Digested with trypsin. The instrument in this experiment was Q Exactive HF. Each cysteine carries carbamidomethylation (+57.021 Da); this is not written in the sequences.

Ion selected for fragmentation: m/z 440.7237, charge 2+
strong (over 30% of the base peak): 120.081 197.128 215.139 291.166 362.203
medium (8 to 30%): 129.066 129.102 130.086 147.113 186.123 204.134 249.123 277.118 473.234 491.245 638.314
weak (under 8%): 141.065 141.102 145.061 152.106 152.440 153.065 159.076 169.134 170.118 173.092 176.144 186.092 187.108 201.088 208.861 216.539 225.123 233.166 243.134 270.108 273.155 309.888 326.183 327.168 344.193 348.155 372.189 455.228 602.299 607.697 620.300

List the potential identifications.
EIFEASGK [firm, 99%]

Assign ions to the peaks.
120.081 imm. F, 215.139 a(2), 362.203 y(4), 291.166 y(3), 204.134 y(2), 129.102 y(1)-H2O, 638.314 y(6), 491.245 y(5), 277.118 internal FE, 249.123 internal FE-CO, 147.113 y(1), 473.234 y(5)-H2O, 130.086 y(1)-NH3, 186.123 y(2)-H2O, 344.193 y(4)-H2O, 348.155 internal FEA, 273.155 y(3)-H2O, 225.123 b(2)-H2O, 372.189 b(3)-H2O, 243.134 b(2), 141.065 internal AS-H2O, 173.092 y(4)-NH3^2, 159.076 internal AS, 187.108 y(2)-NH3, 620.300 y(6)-H2O, 201.088 internal EA, 145.061 internal SG